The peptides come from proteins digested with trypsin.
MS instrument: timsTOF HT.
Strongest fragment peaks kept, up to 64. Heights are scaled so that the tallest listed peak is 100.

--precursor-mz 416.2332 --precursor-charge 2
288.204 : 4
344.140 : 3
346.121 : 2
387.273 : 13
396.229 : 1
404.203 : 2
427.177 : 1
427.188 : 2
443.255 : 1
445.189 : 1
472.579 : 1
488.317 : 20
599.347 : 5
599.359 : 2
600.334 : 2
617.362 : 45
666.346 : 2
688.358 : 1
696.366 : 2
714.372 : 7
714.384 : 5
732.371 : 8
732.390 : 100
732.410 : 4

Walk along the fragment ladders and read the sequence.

Precursor m/z 416.2332, charge 2+, neutral mass 830.452 Da.

With water plus a proton (19.018) as the starting point, the y ladder from the C-terminus reads:
y2 288.204: +269.186 = a mass that would fit L/I + R
y3 387.273: +99.069 = V
y4 488.317: +101.044 = T
y5 617.362: +129.045 = E
y6 732.390: +115.028 = D
Delta mass, final y ion to intact peptide (MH+): 99.07 = V

Beginning at a proton (1.007), read the b ions from the N-terminus:
b ion 344.140: +343.133 = a stretch of undetermined residues
b ion 445.189: +101.049 = T
Interval from the last b ion to the full peptide (MH+ less H2O): 368.26 = a stretch of undetermined residues

Result: VDETV[269.186], incomplete where a mass is shown.

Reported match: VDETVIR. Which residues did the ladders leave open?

269.186 = IR (calculated 269.185)
Its calculated mass is 830.450 Da, and the precursor gives 830.452.

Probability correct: 0.99
Fragment annotation:
y2: 288.20
b3: 344.14
y3: 387.27
b4-H2O: 427.18
b4: 445.19
y4: 488.32
y5-H2O: 599.35
y5-NH3: 600.33
y5: 617.36
y6-H2O: 714.38
y6: 732.39